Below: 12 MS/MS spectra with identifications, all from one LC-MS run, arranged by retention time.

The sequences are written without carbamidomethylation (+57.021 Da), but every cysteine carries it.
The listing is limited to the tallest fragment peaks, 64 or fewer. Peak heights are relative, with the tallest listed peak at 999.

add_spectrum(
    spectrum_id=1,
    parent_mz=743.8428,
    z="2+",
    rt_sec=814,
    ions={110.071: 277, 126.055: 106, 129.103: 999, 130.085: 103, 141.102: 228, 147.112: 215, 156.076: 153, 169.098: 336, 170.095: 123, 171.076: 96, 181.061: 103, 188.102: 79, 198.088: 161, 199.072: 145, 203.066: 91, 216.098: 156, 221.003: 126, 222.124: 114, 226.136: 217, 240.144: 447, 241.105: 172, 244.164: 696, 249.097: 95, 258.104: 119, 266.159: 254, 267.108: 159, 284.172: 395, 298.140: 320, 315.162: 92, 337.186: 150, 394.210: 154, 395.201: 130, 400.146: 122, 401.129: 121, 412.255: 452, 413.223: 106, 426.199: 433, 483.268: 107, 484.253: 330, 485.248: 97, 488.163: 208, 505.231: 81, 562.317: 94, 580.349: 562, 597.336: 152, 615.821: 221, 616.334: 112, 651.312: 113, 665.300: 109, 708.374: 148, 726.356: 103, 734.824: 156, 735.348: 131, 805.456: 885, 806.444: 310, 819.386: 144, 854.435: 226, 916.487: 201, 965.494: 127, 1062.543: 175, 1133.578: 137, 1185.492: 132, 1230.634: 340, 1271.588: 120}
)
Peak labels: {"y1 +K": 147.112, "y2 +H": 284.172, "y4 +AE": 484.253, "y5 +L": 597.336, "y7 +EQ": 854.435, "y11": 1271.588, "b2 +QS": 216.098, "y1-H2O": 129.103, "y1-NH3": 130.085, "y2-H2O": 266.159, "y3-H2O": 395.201, "y6-NH3": 708.374, "b2-H2O": 198.088, "b2-NH3": 199.072, "b4-H2O": 400.146, "b4-NH3": 401.129, "b5-NH3": 488.163, "b11-H2O": 1185.492, "a2": 188.102, "immonium H": 110.071}
Best candidate: QSSDSQEQLAEHK
Conf.: high
Calculated monoisotopic mass: 1485.6696 Da
Error: +1.0 ppm
Share of listed intensity explained: 32%
Bonds covered: 6 of 12
Measured neutral mass: 1485.671 Da

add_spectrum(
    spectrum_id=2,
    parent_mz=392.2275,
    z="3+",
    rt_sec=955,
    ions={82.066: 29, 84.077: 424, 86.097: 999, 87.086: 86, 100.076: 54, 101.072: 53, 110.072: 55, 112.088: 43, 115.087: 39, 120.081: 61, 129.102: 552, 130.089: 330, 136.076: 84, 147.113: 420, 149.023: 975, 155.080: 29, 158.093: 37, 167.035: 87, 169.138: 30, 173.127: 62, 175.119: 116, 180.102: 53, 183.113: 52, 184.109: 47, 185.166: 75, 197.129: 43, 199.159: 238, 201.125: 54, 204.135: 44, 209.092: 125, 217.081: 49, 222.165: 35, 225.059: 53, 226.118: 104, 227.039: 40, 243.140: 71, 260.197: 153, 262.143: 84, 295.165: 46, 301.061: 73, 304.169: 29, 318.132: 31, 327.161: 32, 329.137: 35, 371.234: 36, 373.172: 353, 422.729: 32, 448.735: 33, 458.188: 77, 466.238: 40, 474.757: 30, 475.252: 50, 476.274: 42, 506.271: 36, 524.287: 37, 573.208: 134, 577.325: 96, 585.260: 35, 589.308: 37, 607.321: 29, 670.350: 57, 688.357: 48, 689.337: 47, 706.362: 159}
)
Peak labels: {"y1 +K": 147.113, "y2 +I": 260.197, "y4 +SE": 476.274, "y5 +T": 577.325, "y6 +E": 706.362, "y8^2 +NK": 474.757, "y1-H2O": 129.102, "y3-H2O": 371.234, "y6-H2O": 688.357, "y6-NH3": 689.337, "y8-NH3^2": 466.238, "b9-NH3^2": 506.271, "int ETS": 318.132, "immonium L/I": 86.097}
Best candidate: LINKETSEIK
Conf.: high
Calculated monoisotopic mass: 1173.6605 Da
Error: +0.1 ppm
Share of listed intensity explained: 36%
Bonds covered: 6 of 9
Measured neutral mass: 1173.661 Da

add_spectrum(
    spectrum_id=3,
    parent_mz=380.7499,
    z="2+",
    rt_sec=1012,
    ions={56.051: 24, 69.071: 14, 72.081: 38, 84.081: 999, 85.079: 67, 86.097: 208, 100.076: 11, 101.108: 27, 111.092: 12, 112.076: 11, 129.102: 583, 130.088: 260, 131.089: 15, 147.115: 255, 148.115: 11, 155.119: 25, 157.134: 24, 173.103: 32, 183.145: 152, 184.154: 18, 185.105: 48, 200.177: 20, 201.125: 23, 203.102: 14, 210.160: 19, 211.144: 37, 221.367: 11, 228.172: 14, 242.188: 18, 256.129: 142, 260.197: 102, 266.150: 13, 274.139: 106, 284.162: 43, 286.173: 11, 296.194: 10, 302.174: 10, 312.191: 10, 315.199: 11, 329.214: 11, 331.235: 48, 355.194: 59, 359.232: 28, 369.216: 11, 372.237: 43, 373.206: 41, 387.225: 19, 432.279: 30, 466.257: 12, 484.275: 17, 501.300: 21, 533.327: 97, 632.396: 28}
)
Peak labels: {"y1 +K": 147.115, "y2 +I": 260.197, "y3 +A": 331.235, "y4 +T": 432.279, "y5 +T": 533.327, "y6 +V": 632.396, "b2 +KV": 228.172, "b3 +T": 329.214, "b5 +TA": 501.300, "y1-H2O": 129.102, "y1-NH3": 130.088, "b2-H2O": 210.160, "b2-NH3": 211.144, "b3-NH3": 312.191, "b5-NH3": 484.275, "a1": 101.108, "a2": 200.177, "prec-NH3^2": 372.237, "int TTA-H2O": 256.129, "int TTA": 274.139, "int TAI": 286.173, "int VTTA": 373.206, "int TTAI": 387.225, "immonium V": 72.081, "immonium K-NH3": 84.081, "immonium L/I": 86.097}
Best candidate: KVTTAIK
Conf.: high
Calculated monoisotopic mass: 759.4854 Da
Error: -0.3 ppm
Share of listed intensity explained: 81%
Bonds covered: 6 of 6
Measured neutral mass: 759.485 Da

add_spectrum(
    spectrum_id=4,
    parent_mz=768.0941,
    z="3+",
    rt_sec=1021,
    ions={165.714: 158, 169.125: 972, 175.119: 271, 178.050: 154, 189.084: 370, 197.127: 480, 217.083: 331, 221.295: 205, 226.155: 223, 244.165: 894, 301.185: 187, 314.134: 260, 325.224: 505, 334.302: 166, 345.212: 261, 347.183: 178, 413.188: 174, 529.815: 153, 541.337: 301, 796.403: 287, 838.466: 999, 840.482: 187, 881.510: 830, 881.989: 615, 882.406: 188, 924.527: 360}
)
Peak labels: {"y2 +PK": 244.165, "y3 +T": 345.212, "y5 +PV": 541.337, "y8 +PAE": 838.466, "b2 +SE": 217.083, "b3 +P": 314.134, "y2-H2O": 226.155, "a2": 189.084, "int PVK": 325.224}
Best candidate: SEPVKPAVAKEEAKPAEPVTPK
Conf.: fairly high
Calculated monoisotopic mass: 2301.2580 Da
Error: +1.1 ppm
Share of listed intensity explained: 43%
Bonds covered: 6 of 21
Measured neutral mass: 2301.260 Da

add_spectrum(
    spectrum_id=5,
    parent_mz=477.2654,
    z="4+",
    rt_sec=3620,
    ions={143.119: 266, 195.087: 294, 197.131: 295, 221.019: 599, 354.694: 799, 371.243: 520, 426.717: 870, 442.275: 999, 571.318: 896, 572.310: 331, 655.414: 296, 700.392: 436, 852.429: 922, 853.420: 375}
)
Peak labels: {"y3 +PVR": 371.243, "y4 +A": 442.275, "y5 +E": 571.318, "y6^2 +H": 354.694, "y8 +SG": 852.429, "y8^2": 426.717, "b6": 700.392, "int GH": 195.087}
Best candidate: IKEVTELAAVSGHEAPVR
Conf.: fairly high
Calculated monoisotopic mass: 1905.0320 Da
Error: +0.3 ppm
Share of listed intensity explained: 73%
Bonds covered: 6 of 17
Measured neutral mass: 1905.032 Da

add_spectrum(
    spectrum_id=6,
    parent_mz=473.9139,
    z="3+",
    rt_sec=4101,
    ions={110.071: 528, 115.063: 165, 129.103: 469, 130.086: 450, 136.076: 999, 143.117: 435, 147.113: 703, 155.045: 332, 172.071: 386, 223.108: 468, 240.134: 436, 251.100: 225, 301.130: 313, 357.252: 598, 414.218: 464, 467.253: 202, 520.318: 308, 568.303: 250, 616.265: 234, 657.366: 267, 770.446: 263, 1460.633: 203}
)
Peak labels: {"y1 +K": 147.113, "y3 +PI": 357.252, "y4 +Y": 520.318, "y5 +H": 657.366, "y6 +L": 770.446, "y9^2 +DSY": 568.303, "b2 +NG": 172.071, "y1-H2O": 129.103, "y1-NH3": 130.086, "b2-NH3": 155.045, "int SY-CO": 223.108, "int SY": 251.100, "int HY": 301.130, "immonium H": 110.071, "immonium Y": 136.076}
Best candidate: NGIDSYLHYPIK
Conf.: high
Calculated monoisotopic mass: 1418.7194 Da
Error: +0.3 ppm
Share of listed intensity explained: 75%
Bonds covered: 7 of 11
Measured neutral mass: 1418.720 Da

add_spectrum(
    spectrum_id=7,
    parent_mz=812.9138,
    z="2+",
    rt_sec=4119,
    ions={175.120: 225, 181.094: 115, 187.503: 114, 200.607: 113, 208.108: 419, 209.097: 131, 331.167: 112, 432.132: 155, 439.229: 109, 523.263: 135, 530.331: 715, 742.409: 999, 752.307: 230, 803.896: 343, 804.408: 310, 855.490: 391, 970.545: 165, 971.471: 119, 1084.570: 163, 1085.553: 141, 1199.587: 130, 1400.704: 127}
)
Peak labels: {"y1 +R": 175.120, "y4 +IIE": 530.331, "y6 +PD": 742.409, "y7 +I": 855.490, "y9 +ND": 1084.570, "y10 +D": 1199.587, "b2-H2O": 208.108, "b7-H2O": 752.307, "prec-H2O^2": 803.896, "prec-NH3^2": 804.408}
Best candidate: QPISDNDIPDIIER
Conf.: fairly high
Calculated monoisotopic mass: 1623.8104 Da
Error: +1.6 ppm
Share of listed intensity explained: 72%
Bonds covered: 6 of 13
Measured neutral mass: 1623.813 Da

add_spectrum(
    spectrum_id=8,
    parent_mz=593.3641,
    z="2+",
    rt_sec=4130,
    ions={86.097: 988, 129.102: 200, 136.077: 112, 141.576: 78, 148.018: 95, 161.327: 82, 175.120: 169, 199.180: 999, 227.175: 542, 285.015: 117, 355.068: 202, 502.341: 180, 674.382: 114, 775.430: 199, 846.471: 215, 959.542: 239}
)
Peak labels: {"y1 +R": 175.120, "y4 +TLI": 502.341, "y6 +GD": 674.382, "y7 +T": 775.430, "y8 +A": 846.471, "y9 +L": 959.542, "b2 +LI": 227.175, "a2": 199.180, "immonium L/I": 86.097}
Best candidate: LILATGDTLIR
Conf.: high
Calculated monoisotopic mass: 1184.7129 Da
Error: +0.7 ppm
Share of listed intensity explained: 80%
Bonds covered: 6 of 10
Measured neutral mass: 1184.714 Da

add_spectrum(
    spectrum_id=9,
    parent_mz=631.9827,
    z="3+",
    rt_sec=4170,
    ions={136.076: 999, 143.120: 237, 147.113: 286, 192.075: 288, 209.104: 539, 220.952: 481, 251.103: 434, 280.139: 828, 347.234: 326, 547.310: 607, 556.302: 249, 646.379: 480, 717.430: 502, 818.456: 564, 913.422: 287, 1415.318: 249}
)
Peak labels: {"y1 +K": 147.113, "y3 +SL": 347.234, "y5 +AE": 547.310, "y6 +V": 646.379, "y8 +TA": 818.456, "b2 +AH": 209.104, "b3 +A": 280.139, "b9": 913.422, "immonium Y": 136.076}
Best candidate: AHAYLNGADYTAVAESLK
Conf.: fairly high
Calculated monoisotopic mass: 1892.9268 Da
Error: -0.3 ppm
Share of listed intensity explained: 67%
Bonds covered: 8 of 17
Measured neutral mass: 1892.926 Da

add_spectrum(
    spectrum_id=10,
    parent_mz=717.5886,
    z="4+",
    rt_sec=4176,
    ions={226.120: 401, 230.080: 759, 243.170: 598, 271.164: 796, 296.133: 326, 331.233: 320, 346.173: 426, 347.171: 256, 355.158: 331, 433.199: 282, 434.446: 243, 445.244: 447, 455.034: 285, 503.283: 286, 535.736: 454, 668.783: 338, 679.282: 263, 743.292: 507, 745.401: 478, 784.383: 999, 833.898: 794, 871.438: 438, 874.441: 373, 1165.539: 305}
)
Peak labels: {"y3 +LAK": 331.233, "y5 +GD": 503.283, "y7 +LE": 745.401, "y8 +E": 874.441, "y15^2": 833.898, "b6": 743.292, "b9-H2O^2": 535.736, "int SAH": 296.133, "int PFT": 346.173, "int PQE": 355.158}
Best candidate: YM[Oxidation]SAHHPFTLPQEETAHELEGDLAK
Conf.: fairly high
Calculated monoisotopic mass: 2866.3232 Da
Error: +0.7 ppm
Share of listed intensity explained: 40%
Bonds covered: 6 of 24
Measured neutral mass: 2866.325 Da

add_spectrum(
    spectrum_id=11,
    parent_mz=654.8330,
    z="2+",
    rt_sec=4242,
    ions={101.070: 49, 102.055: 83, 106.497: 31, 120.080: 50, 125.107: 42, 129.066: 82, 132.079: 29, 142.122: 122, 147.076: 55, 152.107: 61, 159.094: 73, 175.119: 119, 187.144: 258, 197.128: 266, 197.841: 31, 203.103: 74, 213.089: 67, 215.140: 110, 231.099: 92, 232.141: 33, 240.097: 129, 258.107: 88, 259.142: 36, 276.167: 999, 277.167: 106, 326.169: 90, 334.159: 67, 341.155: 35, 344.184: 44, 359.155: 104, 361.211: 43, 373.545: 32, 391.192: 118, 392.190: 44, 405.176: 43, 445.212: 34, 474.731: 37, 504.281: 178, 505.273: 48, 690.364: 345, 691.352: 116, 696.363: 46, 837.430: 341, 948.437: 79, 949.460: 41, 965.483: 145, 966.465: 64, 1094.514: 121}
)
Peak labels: {"y1 +R": 175.119, "y2 +T": 276.167, "y3 +D": 391.192, "y4 +L": 504.281, "y5 +W": 690.364, "y6 +F": 837.430, "y7 +Q": 965.483, "y8 +E": 1094.514, "b2 +LT": 215.140, "b3 +E": 344.184, "y2-NH3": 259.142, "y7-NH3^2": 474.731, "b2-H2O": 197.128, "b3-H2O": 326.169, "a2": 187.144, "int TE-CO": 203.103, "int TE-H2O": 213.089, "int TE": 231.099, "int EQ-H2O": 240.097, "int EQ": 258.107, "int FW": 334.159, "int TEQ": 359.155, "int EQF": 405.176, "immonium Q": 101.070, "immonium E": 102.055, "immonium F": 120.080, "immonium W": 159.094}
Best candidate: LTEQFWLDTR
Conf.: high
Calculated monoisotopic mass: 1307.6510 Da
Error: +0.3 ppm
Share of listed intensity explained: 78%
Bonds covered: 8 of 9
Measured neutral mass: 1307.651 Da

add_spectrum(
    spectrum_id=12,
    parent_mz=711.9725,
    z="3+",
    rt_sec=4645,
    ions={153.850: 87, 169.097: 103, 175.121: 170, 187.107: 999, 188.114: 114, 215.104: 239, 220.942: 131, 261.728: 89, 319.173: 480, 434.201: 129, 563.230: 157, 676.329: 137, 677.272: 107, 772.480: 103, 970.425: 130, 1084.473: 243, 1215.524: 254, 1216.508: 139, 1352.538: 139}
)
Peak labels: {"y1 +R": 175.121, "y3 +GS": 319.173, "y4 +D": 434.201, "y6 +LE": 676.329, "y8 +YM": 970.425, "y9 +N": 1084.473, "y10 +M": 1215.524, "b2 +DV": 215.104, "a2": 187.107}
Best candidate: DVEGAFYHMNYMLEDGSR
Conf.: fairly high
Calculated monoisotopic mass: 2132.8932 Da
Error: +1.2 ppm
Share of listed intensity explained: 70%
Bonds covered: 8 of 17
Measured neutral mass: 2132.896 Da

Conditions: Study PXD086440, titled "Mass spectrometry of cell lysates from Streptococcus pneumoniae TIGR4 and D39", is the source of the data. The study's record names Streptococcus pneumoniae TIGR4 and Streptococcus pneumoniae D39. Recorded for this sample: strain: TIGR4; genotype: wild type; material: cell lysate; extract: size-exclusion fractions 4-5, >10 kDa, SDS-PAGE band. Peptides were produced with trypsin as the protease. Measurements were performed with Q Exactive HF as the instrument.